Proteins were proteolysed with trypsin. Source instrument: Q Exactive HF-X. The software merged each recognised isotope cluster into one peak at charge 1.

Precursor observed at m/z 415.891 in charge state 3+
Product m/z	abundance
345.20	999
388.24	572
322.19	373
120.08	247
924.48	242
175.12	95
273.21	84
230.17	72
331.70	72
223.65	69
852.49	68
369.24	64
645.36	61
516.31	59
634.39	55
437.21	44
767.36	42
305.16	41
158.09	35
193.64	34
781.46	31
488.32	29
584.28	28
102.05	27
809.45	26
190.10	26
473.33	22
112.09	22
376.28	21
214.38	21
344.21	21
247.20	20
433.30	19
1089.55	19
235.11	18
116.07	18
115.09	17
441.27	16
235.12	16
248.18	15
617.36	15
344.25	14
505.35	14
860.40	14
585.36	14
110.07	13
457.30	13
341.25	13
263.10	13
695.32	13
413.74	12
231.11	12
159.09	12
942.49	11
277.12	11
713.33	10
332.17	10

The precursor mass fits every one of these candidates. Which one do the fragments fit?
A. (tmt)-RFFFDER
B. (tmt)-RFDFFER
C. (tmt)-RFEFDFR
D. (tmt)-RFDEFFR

Chosen: C ((tmt)-RFEFDFR).

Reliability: 0.99
Ions assigned:
102.05 → imm(E)
112.09 → imm(R-NH3)
120.08 → imm(F)
158.09 → y1-NH3
175.12 → y1
193.64 → b1++
230.17 → intact tag
305.16 → y2-NH3
322.19 → y2
331.70 → b3++
437.21 → y3
505.35 → a2
516.31 → b2-NH3
584.28 → y4
634.39 → a3
645.36 → b3-NH3
695.32 → y5-H2O
713.33 → y5
781.46 → a4
809.45 → b4
860.40 → y6
924.48 → b5